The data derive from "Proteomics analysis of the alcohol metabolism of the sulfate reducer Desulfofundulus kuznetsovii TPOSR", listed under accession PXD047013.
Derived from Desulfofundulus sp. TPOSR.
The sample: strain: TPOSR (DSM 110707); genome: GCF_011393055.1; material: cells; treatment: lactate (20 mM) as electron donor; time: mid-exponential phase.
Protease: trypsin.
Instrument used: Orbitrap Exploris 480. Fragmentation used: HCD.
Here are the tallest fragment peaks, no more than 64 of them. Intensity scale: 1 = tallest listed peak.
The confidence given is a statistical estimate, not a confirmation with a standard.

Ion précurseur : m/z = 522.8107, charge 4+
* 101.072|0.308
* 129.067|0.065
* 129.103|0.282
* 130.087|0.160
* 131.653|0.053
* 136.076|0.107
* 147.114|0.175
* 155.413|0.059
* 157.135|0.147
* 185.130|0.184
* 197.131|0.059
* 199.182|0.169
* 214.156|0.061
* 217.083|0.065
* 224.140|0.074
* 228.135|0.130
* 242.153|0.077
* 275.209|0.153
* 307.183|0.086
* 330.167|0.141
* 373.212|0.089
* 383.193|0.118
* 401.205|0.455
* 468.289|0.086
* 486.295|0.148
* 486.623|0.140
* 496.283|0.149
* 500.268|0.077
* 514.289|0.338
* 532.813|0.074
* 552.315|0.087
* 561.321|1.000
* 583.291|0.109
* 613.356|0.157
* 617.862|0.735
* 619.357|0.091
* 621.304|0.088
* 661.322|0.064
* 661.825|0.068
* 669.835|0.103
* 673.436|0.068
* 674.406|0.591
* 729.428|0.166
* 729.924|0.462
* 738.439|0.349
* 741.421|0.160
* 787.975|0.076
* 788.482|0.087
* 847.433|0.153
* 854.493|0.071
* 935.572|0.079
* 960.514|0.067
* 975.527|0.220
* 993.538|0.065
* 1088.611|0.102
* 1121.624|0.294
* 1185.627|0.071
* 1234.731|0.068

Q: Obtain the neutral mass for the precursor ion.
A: Subtract 1.00728 from the m/z and multiply the result by 4: 2087.214 Da.

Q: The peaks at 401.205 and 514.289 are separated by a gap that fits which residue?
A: Between the peaks lies a gap of 113.084, matching leucine or isoleucine (L/I), for which the residue mass is 113.084.

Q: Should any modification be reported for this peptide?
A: No reportable modification.

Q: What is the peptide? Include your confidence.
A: LATDIVQLIGEYVRLEKK
Confidence in the match: secure, 99%

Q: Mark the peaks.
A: y9^2 = 561.321, y10^2 = 617.862, y11^2 = 674.406, y12-NH3^2 = 729.924, b4 = 401.205, y12^2 = 738.439, b5 = 514.289, immonium Q = 101.072, y9 = 1121.624, y1-H2O = 129.103, b2 = 185.130, y1 = 147.114, y12-H2O^2 = 729.428, y1-NH3 = 130.087, b7 = 741.421, b6 = 613.356, y2 = 275.209, b5-H2O = 496.283, a5 = 486.295, a2 = 157.135, internal-TDI = 330.167, internal-VQ = 228.135, b4-H2O = 383.193, immonium Y = 136.076, a4 = 373.212, y13^2 13C = 788.482, y9-H2O^2 = 552.315, y7^2 = 468.289, y7 = 935.572, internal-QL = 242.153, y13^2 = 787.975, y8^2 = 532.813, b8 = 854.493, y10 = 1234.731, y5 = 673.436, internal-TD = 217.083, internal-QL-CO = 214.156

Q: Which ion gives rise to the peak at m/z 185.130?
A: At m/z 185.130: b2, corresponding to the first 2 residues (LA), charge 1+.

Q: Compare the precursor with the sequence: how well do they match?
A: The error is +7.0 ppm, given a calculated m/z of 522.8070.

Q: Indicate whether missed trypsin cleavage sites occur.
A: No cut occurred after R14 and K17, so the count is 2.